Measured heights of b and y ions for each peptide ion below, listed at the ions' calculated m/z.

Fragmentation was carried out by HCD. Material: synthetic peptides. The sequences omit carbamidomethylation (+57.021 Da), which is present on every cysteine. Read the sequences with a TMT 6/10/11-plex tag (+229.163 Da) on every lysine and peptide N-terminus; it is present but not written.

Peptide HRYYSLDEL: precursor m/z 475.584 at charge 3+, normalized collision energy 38
132.102 29 y1+
262.169 5 b2++
343.700 3 b3++
367.229 2 b1+
425.232 6 b4++
468.748 24 b5++
523.330 1 b2+
525.290 9 b6++
582.804 100 b7++
647.325 5 b8++
936.489 3 b5+
1164.600 2 b7+

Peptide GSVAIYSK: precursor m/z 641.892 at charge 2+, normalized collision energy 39
287.192 27 b1+
374.224 61 b2+
376.276 40 y1+
455.284 4 y6++
463.308 52 y2+
473.292 58 b3+
544.329 100 b4+
626.371 59 y3+
657.413 58 b5+
739.455 21 y4+
810.492 25 y5+
820.477 20 b6+
907.509 7 b7+
909.561 7 y6+
996.593 6 y7+

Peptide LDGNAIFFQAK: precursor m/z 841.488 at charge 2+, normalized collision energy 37
343.254 47 b1+
376.276 79 y1+
447.313 62 y2+
458.281 100 b2+
515.303 12 b3+
575.371 32 y3+
629.346 42 b4+
700.383 63 b5+
722.440 31 y4+
813.467 44 b6+
869.508 32 y5+
960.535 23 b7+
982.592 9 y6+
1053.629 5 y7+
1107.604 10 b8+
1167.672 1 y8+
1224.694 11 y9+
1235.662 7 b9+
1306.699 3 b10+
1339.721 4 y10+

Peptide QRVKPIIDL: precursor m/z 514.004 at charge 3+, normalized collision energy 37
132.102 3 y1+
247.129 6 y2+
257.669 2 b2++
485.832 4 b4++
514.330 100 b2+
534.358 1 b5++
590.900 7 b6++
591.892 2 y8++
647.442 2 b7++
704.956 4 b8++

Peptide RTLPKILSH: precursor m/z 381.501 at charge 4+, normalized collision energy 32
156.077 100 y1+
193.639 7 b1++
243.109 23 y2+
244.163 6 b2++
300.705 4 b3++
349.232 3 b4++
352.243 43 b5+++
356.193 4 y3+
389.937 61 b6+++
413.771 3 y5++
427.632 40 b7+++
456.643 37 b8+++
462.297 11 y6++
469.277 3 y4+
518.839 4 y7++
527.860 36 b5++
584.403 28 b6++
600.403 2 b3+
640.945 6 b7++
697.456 2 b4+